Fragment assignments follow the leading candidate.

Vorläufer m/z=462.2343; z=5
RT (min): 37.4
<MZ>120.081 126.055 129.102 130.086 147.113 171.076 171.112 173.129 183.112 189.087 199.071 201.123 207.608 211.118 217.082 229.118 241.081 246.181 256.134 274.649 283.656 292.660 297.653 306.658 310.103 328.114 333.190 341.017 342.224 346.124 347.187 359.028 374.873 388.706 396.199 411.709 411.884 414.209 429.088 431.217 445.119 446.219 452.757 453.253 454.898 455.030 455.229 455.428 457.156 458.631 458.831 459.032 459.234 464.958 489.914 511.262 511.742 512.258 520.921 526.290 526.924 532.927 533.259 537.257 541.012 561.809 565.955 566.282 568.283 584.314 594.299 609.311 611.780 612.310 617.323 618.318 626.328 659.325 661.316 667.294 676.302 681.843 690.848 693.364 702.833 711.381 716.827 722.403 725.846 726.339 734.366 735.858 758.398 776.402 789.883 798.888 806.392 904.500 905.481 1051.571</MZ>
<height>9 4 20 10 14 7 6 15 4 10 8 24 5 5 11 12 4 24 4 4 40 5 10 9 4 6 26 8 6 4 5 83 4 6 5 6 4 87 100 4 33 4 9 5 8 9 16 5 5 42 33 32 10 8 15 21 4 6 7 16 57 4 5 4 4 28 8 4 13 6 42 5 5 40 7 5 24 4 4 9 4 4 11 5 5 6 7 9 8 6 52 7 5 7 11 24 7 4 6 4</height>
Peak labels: {"F immonium": 120.08, "y1-18": 129.10, "y1-17": 130.09, "y1": 147.11, "TV-28 internal": 173.13, "TV-18 internal": 183.11, "ES-28 internal": 189.09, "ES-18 internal": 199.07, "TV internal": 201.12, "b4^2": 207.61, "b2-17": 211.12, "ES internal": 217.08, "VE internal": 229.12, "y2": 246.18, "b5^2": 256.13, "b6-18^2": 297.65, "b6^2": 306.66, "ESE-18 internal": 328.11, "ESE internal": 346.12, "b7-18^2": 347.19, "y9^3": 374.87, "y6^2": 388.71, "b4-18": 396.20, "b8-18^2": 411.71, "b4": 414.21, "y7^2": 452.76, "b9-18^2": 455.23, "parent-18^5": 458.63, "parent-17^5": 458.83, "parent-17^5 isotope": 459.03, "parent-17^5 2nd isotope": 459.23, "y12^3": 489.91, "b5": 511.26, "y8^2": 526.29, "y13^3": 532.93, "y13^3 isotope": 533.26, "y9^2": 561.81, "y14^3": 565.96, "a6": 584.31, "b6-18": 594.30, "b6": 612.31, "y10-18^2": 617.32, "y10^2": 626.33, "y11-18^2": 681.84, "y11^2": 690.85, "b7-18": 693.36, "b7": 711.38, "y12-17^2": 725.85, "y12^2": 734.37, "y6-18": 758.40, "y6": 776.40, "y13-18^2": 789.88, "y13^2": 798.89, "y7": 904.50, "y8": 1051.57}
Interpretation: ARADPTVESEEAFKNRMEVK
Match confidence: 0.99
Also possible: none
Calculated mass: 2306.1325 Da
Protein's organism: Homo sapiens

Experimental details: The sample was sourced from Homo sapiens. enzyme=trypsin. Peptides were fragmented with HCD.